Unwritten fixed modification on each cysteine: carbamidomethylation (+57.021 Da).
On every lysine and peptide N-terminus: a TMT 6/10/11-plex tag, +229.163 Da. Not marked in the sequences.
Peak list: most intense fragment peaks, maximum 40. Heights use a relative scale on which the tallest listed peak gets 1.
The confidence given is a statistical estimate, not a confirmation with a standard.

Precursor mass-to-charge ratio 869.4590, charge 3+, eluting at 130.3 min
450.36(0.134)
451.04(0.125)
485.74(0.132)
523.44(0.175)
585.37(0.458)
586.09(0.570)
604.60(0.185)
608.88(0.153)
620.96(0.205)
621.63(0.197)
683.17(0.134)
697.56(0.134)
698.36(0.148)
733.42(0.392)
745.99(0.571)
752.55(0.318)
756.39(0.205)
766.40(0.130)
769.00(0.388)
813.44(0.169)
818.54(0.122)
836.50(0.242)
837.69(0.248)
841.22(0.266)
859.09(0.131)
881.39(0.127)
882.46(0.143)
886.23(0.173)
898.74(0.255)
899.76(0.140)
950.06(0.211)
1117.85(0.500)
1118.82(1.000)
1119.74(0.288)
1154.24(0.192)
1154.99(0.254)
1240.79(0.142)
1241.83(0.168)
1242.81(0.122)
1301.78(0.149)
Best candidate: AHALTLPN[+0.9840]CVGFNTNGWFK - doubtful; alternatively AHALTLPNCVGFNTN[+0.9840]GWFK - doubtful
Measured neutral mass: 2605.355 Da
Peak annotations (top candidate):
450.36(0.134) [?]
451.04(0.125) [?]
485.74(0.132) [?]
523.44(0.175) [y2]
585.37(0.458) [?]
586.09(0.570) [?]
604.60(0.185) [?]
608.88(0.153) [?]
620.96(0.205) [?]
621.63(0.197) [?]
683.17(0.134) [b11^2]
697.56(0.134) [?]
698.36(0.148) [?]
733.42(0.392) [?]
745.99(0.571) [?]
752.55(0.318) [?]
756.39(0.205) [b12^2]
766.40(0.130) [y4]
769.00(0.388) [?]
813.44(0.169) [b13^2]
818.54(0.122) [b6-18]
836.50(0.242) [b6]
837.69(0.248) [y12^2]
841.22(0.266) [?]
859.09(0.131) [?]
881.39(0.127) [?]
882.46(0.143) [?]
886.23(0.173) [y13^2]
898.74(0.255) [?]
899.76(0.140) [?]
950.06(0.211) [?]
1117.85(0.500) [?]
1118.82(1.000) [?]
1119.74(0.288) [?]
1154.24(0.192) [?]
1154.99(0.254) [?]
1240.79(0.142) [?]
1241.83(0.168) [?]
1242.81(0.122) [?]
1301.78(0.149) [?]

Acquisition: Derived from Paratrimastix pyriformis. The study maps the subcellular proteome of the free-living anaerobic flagellate Paratrimastix pyriformis, which has reduced mitochondria, using LOPIT. Differential centrifugation fractions were TMT-labelled, pooled into one multiplex and split into high-pH reversed-phase fractions, to assign proteins to organelles including those of one-carbon folate metabolism. Sample conditions: material: cells; tmt channels: differential centrifugation subcellular fractions (LOPIT). Proteolytic enzyme: trypsin. MS/MS on Orbitrap Fusion, fragmentation by CID. Expect fragment mass errors of up to 0.5 m/z.